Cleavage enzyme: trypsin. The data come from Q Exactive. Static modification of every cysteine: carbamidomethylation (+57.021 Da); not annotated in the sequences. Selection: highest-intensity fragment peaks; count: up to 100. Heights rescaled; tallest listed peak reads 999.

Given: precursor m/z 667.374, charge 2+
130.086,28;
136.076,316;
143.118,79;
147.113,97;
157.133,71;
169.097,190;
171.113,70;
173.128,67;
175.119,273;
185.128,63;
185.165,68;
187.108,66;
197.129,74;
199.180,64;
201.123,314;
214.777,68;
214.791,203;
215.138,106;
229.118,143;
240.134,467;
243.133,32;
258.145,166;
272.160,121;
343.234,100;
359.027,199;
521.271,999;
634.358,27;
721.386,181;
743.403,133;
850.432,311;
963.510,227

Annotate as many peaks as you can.
- 147.113: y1
- 521.271: y5
- 634.358: y6
- 721.386: y7
- 850.432: y8
- 963.510: y9
- 187.108: b2
- 258.145: b3
- 130.086: y1-NH3
- 169.097: b2-H2O
- 240.134: b3-H2O
- 157.133: internal-AL-CO
- 173.128: internal-SL-CO
- 185.128: internal-AL
- 201.123: internal-SL
- 215.138: internal-IE-CO
- 243.133: internal-IE
- 272.160: internal-SAL
- 136.076: immonium Y

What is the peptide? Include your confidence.
VSALIESLPGYGK
Reliability: 0.99